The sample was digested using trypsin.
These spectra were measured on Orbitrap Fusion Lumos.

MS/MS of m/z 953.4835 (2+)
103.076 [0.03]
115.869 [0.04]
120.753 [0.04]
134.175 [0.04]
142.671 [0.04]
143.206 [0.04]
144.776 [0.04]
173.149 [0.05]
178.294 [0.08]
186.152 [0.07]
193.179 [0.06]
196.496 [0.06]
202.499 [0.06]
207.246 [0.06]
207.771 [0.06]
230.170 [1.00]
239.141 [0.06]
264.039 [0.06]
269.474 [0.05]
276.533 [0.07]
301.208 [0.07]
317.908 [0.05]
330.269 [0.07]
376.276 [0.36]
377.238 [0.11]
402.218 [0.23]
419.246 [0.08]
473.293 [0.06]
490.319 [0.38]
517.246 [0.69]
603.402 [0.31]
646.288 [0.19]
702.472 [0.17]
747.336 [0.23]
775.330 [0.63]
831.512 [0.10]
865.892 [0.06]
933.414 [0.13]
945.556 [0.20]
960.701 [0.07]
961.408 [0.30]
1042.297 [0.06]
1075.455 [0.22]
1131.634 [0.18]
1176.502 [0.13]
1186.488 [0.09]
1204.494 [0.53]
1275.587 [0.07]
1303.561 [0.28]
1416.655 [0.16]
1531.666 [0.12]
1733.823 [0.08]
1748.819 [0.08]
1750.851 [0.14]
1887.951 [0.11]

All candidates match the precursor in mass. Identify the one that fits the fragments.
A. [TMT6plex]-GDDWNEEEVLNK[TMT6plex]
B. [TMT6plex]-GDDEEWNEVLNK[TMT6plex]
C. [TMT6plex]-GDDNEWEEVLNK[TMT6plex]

B, namely [TMT6plex]-GDDEEWNEVLNK[TMT6plex]. Matches among the b and y ions: 11 for A, 16 for B and 11 for C.

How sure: firm
Peak annotations: 230.170: whole tag | 517.246: b3 | 775.330: b5 | 1204.494: b8 | 490.319: y2 | 376.276: y1 | 603.402: y3 | 961.408: b6 | 1303.561: b9 | 747.336: a5 | 402.218: b2 | 1075.455: b7 | 945.556: y6 | 646.288: b4 | 1131.634: y7 | 702.472: y4 | 1416.655: b10 | 1176.502: a8 | 933.414: a6 | 831.512: y5 | 1186.488: b8-H2O | 473.293: y2-NH3